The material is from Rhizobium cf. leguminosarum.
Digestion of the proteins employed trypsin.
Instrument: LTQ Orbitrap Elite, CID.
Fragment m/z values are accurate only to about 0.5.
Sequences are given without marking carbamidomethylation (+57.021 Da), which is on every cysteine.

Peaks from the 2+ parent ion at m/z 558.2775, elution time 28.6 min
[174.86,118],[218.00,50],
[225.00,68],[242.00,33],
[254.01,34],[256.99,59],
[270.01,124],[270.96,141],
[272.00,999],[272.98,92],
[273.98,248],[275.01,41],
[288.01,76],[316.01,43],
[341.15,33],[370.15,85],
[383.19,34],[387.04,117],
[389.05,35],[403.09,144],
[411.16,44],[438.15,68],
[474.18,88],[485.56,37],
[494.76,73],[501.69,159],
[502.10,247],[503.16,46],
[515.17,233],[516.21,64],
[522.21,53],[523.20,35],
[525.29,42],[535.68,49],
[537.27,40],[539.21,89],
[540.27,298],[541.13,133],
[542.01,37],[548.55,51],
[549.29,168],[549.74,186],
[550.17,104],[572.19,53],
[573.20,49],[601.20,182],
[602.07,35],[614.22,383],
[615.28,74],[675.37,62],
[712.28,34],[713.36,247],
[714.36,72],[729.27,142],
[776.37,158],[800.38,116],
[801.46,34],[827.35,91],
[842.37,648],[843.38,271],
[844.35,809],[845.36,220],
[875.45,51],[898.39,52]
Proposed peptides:
- LCEVVQDPR	confident
Modifications: only the fixed ones; Calculated mass: 1114.5441 Da; Explained intensity: 67%; Backbone bonds with an ion: 7 of 8; Observed mass: 1114.540 Da
Explained peaks:
y2-H2O	254.01
y2	272.00
b2	273.98
y3-NH3	370.15
y3	387.04
b3	403.09
a4	474.18
y8++	501.69
b4	502.10
b4 isotope	503.16
y4	515.17
y4 isotope	516.21
precursor-H2O++	549.29
b5	601.20
b5 isotope	602.07
y5	614.22
y5 isotope	615.28
b6-NH3	712.28
y6	713.36
y6 isotope	714.36
b6	729.27
b7-NH3	827.35
y7	842.37
y7 isotope	843.38
b7	844.35
b7 isotope	845.36